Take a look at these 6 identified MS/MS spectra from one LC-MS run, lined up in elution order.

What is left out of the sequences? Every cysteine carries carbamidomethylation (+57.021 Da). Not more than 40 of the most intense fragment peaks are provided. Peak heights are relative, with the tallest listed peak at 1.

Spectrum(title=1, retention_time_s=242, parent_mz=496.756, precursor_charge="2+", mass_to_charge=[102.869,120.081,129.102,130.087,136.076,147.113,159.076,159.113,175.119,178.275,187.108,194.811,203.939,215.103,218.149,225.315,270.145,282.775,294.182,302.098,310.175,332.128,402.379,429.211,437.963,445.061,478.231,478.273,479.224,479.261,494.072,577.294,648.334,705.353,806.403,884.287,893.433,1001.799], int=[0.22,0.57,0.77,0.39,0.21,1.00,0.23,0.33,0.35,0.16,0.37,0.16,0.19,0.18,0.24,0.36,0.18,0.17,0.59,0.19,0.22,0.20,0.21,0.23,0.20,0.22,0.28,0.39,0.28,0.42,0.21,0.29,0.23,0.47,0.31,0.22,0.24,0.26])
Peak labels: 147.113 is y(1), 129.102 is y(1)-18, 705.353 is y(8), 130.087 is y(1)-17, 187.108 is b(2), 159.113 is a(2), 806.403 is y(9), 577.294 is y(6), 218.149 is y(2), 893.433 is y(10), 648.334 is y(7), 270.145 is b(3)-18
ID: VSTGASSNAAK (confident, 99%)
Intensity explained: 41% | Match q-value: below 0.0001

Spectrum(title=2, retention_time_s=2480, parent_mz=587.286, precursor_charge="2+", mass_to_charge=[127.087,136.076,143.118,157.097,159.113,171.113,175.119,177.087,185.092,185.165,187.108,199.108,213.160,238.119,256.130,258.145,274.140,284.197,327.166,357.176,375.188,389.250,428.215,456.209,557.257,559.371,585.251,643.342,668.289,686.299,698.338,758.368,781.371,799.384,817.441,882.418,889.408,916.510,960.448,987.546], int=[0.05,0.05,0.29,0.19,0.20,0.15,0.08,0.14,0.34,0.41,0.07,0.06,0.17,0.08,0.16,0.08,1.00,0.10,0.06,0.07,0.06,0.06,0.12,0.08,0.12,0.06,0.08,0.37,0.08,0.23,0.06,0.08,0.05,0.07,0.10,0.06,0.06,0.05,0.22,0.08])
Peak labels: 274.140 is y(3), 185.092 is int. PS, 686.299 is b(7), 157.097 is int. PS-28, 256.130 is y(3)-18, 171.113 is a(2), 177.087 is y(2), 428.215 is b(5), 557.257 is b(6), 456.209 is int. PSAAE, 258.145 is a(3), 668.289 is b(7)-18, 585.251 is int. PSAAEE, 799.384 is b(8), 357.176 is b(4), 882.418 is b(9)-18, 199.108 is b(2), 375.188 is y(4), 327.166 is int. PSAA, 781.371 is b(8)-18
ID: TPSAAEEITPSA (confident, 99%)
Intensity explained: 55% | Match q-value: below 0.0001

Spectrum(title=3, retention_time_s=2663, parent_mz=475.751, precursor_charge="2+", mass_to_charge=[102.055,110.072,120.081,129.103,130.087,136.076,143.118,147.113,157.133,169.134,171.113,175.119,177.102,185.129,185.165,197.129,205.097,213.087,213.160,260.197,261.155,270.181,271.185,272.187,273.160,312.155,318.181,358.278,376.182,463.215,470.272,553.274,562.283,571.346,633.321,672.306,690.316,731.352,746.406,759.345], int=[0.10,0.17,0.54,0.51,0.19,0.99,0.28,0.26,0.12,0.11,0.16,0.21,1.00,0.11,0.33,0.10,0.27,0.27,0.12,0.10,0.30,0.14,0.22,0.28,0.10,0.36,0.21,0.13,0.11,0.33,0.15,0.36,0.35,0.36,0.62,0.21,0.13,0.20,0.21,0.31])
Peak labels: 177.102 is a(2), 633.321 is y(6), 120.081 is imm F, 129.103 is y(1)-18, 562.283 is y(5), 463.215 is y(4), 261.155 is y(2), 143.118 is int. AV-28, 205.097 is b(2), 147.113 is y(1), 746.406 is y(7), 318.181 is b(3), 130.087 is y(1)-17, 171.113 is int. AV, 470.272 is b(5)-18, 157.133 is int. LA-28, 185.129 is int. LA, 376.182 is y(3)
ID: GFLAVSDNK (confident, 99%)
Intensity explained: 52% | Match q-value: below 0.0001

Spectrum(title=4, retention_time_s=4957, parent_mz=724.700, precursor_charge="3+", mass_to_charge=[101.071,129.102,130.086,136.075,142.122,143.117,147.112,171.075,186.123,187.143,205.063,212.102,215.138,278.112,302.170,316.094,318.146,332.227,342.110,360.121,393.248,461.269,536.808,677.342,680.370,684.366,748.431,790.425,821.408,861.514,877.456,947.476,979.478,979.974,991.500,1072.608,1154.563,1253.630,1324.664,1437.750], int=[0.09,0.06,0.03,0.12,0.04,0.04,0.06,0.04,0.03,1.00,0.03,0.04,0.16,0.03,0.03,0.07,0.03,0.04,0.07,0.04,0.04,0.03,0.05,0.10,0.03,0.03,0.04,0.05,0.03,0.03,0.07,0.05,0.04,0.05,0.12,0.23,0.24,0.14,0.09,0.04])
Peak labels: 187.143 is a(2), 1154.563 is y(10), 215.138 is b(2), 1253.630 is y(11), 991.500 is y(9), 136.075 is imm Y, 677.342 is y(6), 1324.664 is y(12), 101.071 is imm Q, 877.456 is y(8), 147.112 is y(1), 129.102 is y(1)-18, 979.974 is y(18)^2 isotope, 790.425 is y(7), 947.476 is y(18)-64^2, 332.227 is y(3), 979.478 is y(18)^2, 1437.750 is y(13), 461.269 is y(4), 130.086 is y(1)-17, 318.146 is int. GM[Oxidation]L, 302.170 is b(3), 821.408 is y(15)^2, 186.123 is int. GK, 278.112 is int. YN, 205.063 is int. GM[Oxidation]
ID: TISTQGM[Oxidation]LAVYNSLSEEGKK (confident, 99%)
Intensity explained: 78% | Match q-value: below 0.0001
Probable co-eluting peptide: ETM[Oxidation]PNIQQVFVK, charge 2, m/z 725.37; its peaks: 393.248 is y(3), 748.431 is y(6), 861.514 is y(7), 1072.608 is y(9)

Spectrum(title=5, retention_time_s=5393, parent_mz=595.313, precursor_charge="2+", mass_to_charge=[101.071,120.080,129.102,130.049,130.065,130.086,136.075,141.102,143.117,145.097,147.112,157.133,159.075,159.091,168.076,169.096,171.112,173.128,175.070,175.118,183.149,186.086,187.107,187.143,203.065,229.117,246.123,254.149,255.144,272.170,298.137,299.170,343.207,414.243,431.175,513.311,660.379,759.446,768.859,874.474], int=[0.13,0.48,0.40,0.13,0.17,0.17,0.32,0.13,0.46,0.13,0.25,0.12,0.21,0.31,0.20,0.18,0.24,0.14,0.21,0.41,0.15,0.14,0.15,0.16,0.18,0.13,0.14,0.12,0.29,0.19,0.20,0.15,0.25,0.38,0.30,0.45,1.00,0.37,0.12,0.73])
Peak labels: 660.379 is y(6), 874.474 is y(8), 120.080 is imm F, 143.117 is int. VA-28, 513.311 is y(5), 175.118 is y(1), 414.243 is y(4), 759.446 is y(7), 431.175 is b(4), 255.144 is y(2)-17, 343.207 is y(3), 171.112 is int. VA, 175.070 is a(2), 298.137 is b(3)-18, 272.170 is y(2), 169.096 is int. AP, 203.065 is b(2), 141.102 is int. AP-28, 229.117 is int. ID
ID: DSIDVFVAAPR (confident, 99%)
Intensity explained: 63% | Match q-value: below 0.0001

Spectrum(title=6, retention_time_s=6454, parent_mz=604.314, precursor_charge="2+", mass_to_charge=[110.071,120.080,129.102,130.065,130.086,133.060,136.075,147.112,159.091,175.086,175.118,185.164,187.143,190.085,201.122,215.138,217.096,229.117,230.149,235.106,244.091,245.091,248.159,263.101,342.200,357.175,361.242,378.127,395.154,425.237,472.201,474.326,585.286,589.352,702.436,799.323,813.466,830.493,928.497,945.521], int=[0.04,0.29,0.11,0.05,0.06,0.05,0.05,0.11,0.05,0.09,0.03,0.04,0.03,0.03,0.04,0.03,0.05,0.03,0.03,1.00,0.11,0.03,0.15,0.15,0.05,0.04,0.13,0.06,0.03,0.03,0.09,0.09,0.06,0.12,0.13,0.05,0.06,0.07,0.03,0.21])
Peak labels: 235.106 is a(2), 120.080 is imm F, 945.521 is y(8), 248.159 is y(2), 263.101 is b(2), 702.436 is y(6), 361.242 is y(3), 589.352 is y(5), 129.102 is y(1)-18, 244.091 is int. DQ, 147.112 is y(1), 472.201 is int. DQLD, 474.326 is y(4), 830.493 is y(7), 813.466 is y(7)-17, 130.086 is y(1)-17, 378.127 is b(3), 342.200 is int. LDI, 201.122 is int. LD-28, 357.175 is int. DQL, 928.497 is y(8)-17, 215.138 is int. LT, 230.149 is y(2)-18, 187.143 is int. LT-28, 245.091 is b(2)-18, 229.117 is int. LD
ID: DFDQLDILTK (confident, 99%)
Intensity explained: 83% | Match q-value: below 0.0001

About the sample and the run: Recorded for this sample: organism: Arabidopsis thaliana; strain: Col-0; material: purified chloroplasts from rosette leaves; time: about 9 weeks after sowing; medium: potting mix, short day (10 h light); extract: PreOmics iST lysis, S-trap tryptic digest. Proteins were digested with trypsin. Instrument: Q Exactive HF; fragmentation: HCD.